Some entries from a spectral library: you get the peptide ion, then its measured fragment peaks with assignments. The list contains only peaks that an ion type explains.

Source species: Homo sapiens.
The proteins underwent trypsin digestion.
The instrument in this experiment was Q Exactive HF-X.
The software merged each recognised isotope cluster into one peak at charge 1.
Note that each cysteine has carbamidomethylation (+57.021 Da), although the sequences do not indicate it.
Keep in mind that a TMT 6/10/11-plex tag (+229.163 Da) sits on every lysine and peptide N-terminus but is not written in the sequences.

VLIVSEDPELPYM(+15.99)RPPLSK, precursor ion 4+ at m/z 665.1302
```
#1 102.055=7 [imm(E)]
#2 136.076=13 [imm(Y)]
#3 230.170=33 [tag ion]
#4 301.243=5 [a1]
#5 329.239=11 [b1]
#6 332.109=7 [int(SED)]
#7 340.187=4 [int(PEL)]
#8 342.130=5 [int(EDP)]
#9 376.276=23 [y1]
#10 442.323=31 [b2]
#11 463.308=4 [y2]
#12 555.407=36 [b3]
#13 654.476=28 [b4]
#14 723.498=5 [b5-H2O]
#15 741.509=7 [b5]
#16 770.499=18 [y5]
#17 870.552=5 [b6]
#18 985.577=29 [b7]
#19 1009.636=3 [y7-CH4SO]
#20 1073.637=3 [y7]
#21 1172.702=14 [y8-CH4SO]
#22 1211.675=5 [b9]
#23 1236.699=6 [y8]
#24 1269.752=100 [y9-CH4SO]
#25 1333.751=57 [y9]
#26 1382.836=20 [y10-CH4SO]
#27 1446.833=7 [y10]
#28 1511.880=9 [y11-CH4SO]
#29 1608.933=25 [y12-CH4SO]
#30 1672.934=5 [y12]
```
Conf.: high

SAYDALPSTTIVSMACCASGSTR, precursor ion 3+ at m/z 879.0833
```
#1 104.053=2 [imm(M)]
#2 133.043=3 [imm(C(cam))]
#3 157.097=4 [int(PS-CO)]
#4 167.081=8 [int(PS-H2O)]
#5 175.119=10 [y1]
#6 185.092=13 [int(PS)]
#7 219.080=2 [int(SM)]
#8 230.170=13 [tag ion]
#9 232.075=2 [int(AC)]
#10 276.167=4 [y2]
#11 298.176=3 [int(LPS)]
#12 317.202=2 [b1]
#13 363.198=3 [y3]
#14 387.187=3 [int(PSTT)]
#15 388.239=3 [b2]
#16 392.105=3 [int(ACC)]
#17 420.220=7 [y4]
#18 507.252=8 [y5]
#19 551.304=3 [b3]
#20 578.289=6 [y6]
#21 666.329=30 [b4]
#22 709.371=2 [a5]
#23 737.367=51 [b5]
#24 738.320=8 [y7]
#25 822.456=9 [a6]
#26 850.451=100 [b6]
#27 898.350=15 [y8]
#28 947.503=2 [b7]
#29 969.387=20 [y9]
#30 1034.535=4 [b8]
#31 1100.428=12 [y10]
#32 1117.569=2 [b9-H2O]
#33 1169.449=2 [y11-H2O]
#34 1187.460=28 [y11]
#35 1218.620=16 [b10-H2O]
#36 1236.632=2 [b10]
#37 1268.514=2 [y12-H2O]
#38 1286.527=23 [y12]
#39 1399.611=5 [y13]
#40 1500.664=2 [y14]
```
Conf.: high

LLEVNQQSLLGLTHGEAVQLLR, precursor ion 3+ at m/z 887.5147
```
#1 101.071=14 [imm(Q)]
#2 110.071=30 [imm(H)]
#3 175.119=23 [y1]
#4 195.088=7 [int(HG)]
#5 201.123=4 [int(SL)]
#6 214.118=5 [int(VN)]
#7 230.170=35 [tag ion]
#8 239.114=10 [int(TH)]
#9 243.109=11 [int(NQ)]
#10 257.124=5 [int(QQ)]
#11 288.203=5 [y2]
#12 315.259=6 [a1]
#13 343.254=17 [b1]
#14 371.167=4 [int(NQQ)]
#15 401.287=5 [y3]
#16 456.338=18 [b2]
#17 529.346=7 [y4]
#18 557.385=5 [a3]
#19 585.381=63 [b3]
#20 628.414=5 [y5]
#21 666.440=5 [b4-H2O]
#22 684.450=54 [b4]
#23 699.451=18 [y6]
#24 798.493=48 [b5]
#25 828.494=10 [y7]
#26 885.515=66 [y8]
#27 898.554=5 [a6]
#28 926.551=46 [b6]
#29 1022.574=74 [y9]
#30 1037.583=8 [b7-NH3]
#31 1054.609=22 [b7]
#32 1106.602=20 [y10-NH3]
#33 1123.625=100 [y10]
#34 1141.641=46 [b8]
#35 1236.710=29 [y11]
#36 1254.725=8 [b9]
#37 1293.726=66 [y12]
#38 1367.809=5 [b10]
#39 1406.810=34 [y13]
#40 1424.831=5 [b11]
#41 1519.894=8 [y14]
#42 1606.924=8 [y15]
```
Conf.: high

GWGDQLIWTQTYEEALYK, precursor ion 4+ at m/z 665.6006
```
#1 101.071=9 [imm(Q)]
#2 102.055=8 [imm(E)]
#3 136.076=44 [imm(Y)]
#4 159.092=31 [imm(W)]
#5 212.103=6 [int(TQ-H2O)]
#6 230.114=9 [int(TQ)]
#7 230.170=25 [tag ion]
#8 237.123=5 [int(TY-CO)]
#9 241.082=4 [int(EE-H2O)]
#10 259.093=4 [int(EE)]
#11 265.118=6 [int(TY)]
#12 287.192=3 [b1]
#13 288.134=3 [int(WT)]
#14 293.113=5 [int(YE)]
#15 313.150=8 [int(TQT-H2O)]
#16 330.130=3 [int(EEA)]
#17 331.162=4 [int(TQT)]
#18 376.276=63 [y1]
#19 473.271=6 [b2]
#20 530.292=9 [b3]
#21 539.339=100 [y2]
#22 645.320=44 [b4]
#23 652.423=28 [y3]
#24 723.459=14 [y4]
#25 745.382=8 [a5]
#26 773.378=72 [b5]
#27 852.502=9 [y5]
#28 858.468=10 [a6]
#29 886.462=56 [b6]
#30 971.550=3 [a7]
#31 981.545=8 [y6]
#32 999.546=35 [b7]
#33 1144.605=4 [y7]
#34 1185.626=12 [b8]
#35 1245.654=3 [y8]
```
Conf.: high